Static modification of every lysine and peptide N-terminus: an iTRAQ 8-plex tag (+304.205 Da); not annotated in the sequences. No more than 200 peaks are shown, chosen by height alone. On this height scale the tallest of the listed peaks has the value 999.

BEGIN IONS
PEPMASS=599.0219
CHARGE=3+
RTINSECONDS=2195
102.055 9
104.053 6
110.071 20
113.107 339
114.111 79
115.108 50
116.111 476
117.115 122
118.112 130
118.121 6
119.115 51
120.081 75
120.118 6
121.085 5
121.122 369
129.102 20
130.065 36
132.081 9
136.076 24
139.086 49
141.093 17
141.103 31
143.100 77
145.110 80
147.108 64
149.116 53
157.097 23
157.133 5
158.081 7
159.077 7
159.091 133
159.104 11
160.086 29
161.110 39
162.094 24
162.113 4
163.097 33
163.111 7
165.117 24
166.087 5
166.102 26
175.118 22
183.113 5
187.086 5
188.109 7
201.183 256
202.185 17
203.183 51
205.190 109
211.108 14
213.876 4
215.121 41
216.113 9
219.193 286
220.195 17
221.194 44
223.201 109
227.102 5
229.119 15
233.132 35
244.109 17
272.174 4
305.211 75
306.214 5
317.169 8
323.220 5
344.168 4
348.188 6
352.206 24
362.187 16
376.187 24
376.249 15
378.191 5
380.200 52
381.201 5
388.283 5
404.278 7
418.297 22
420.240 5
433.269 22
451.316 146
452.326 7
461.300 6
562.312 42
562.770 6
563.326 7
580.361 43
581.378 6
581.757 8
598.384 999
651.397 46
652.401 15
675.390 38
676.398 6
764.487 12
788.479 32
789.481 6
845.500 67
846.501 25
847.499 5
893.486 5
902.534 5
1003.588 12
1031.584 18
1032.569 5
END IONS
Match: QELLGWLAEK
Probability: 99%
Modifications: only the fixed ones
Elemental formula: C69[13C]14H135N19[15N]2O22
Bonds covered: 9 of 9
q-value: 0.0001
Species: Acanthochromis polyacanthus
Labelled peaks:
  451.316 y1
  580.361 y2
  651.397 y3
  764.487 y4
  433.269 b1
  562.312 b2
  675.390 b3
  788.479 b4
  845.500 b5
  1031.584 b6
  563.326 y2-NH3
  1003.588 a6
  102.055 immonium E
  159.091 immonium W
  305.211 tag ion
  113.107 reporter ion
  114.111 reporter ion
  115.108 reporter ion
  116.111 reporter ion
  117.115 reporter ion
  118.112 reporter ion
  118.121 reporter ion
  119.115 reporter ion
  120.118 reporter ion
  121.122 reporter ion
  306.214 tag ion 13C
  652.401 y3 13C
  676.398 b3 13C
  789.481 b4 13C
  846.501 b5 13C
  847.499 b5 13C2

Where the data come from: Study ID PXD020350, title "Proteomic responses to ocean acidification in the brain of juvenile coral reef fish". This sample is of Acanthochromis polyacanthus origin. Conditions of this sample: material: whole brain; time: juvenile, 5 weeks old; extract: protein, tryptic peptides, SCX fractionated; mixed channels: control and elevated CO2 (short-term, long-term, inter-generational) for sensitive and tolerant parental phenotypes. The protease here was trypsin. Mass spectrometer: Q Exactive HF.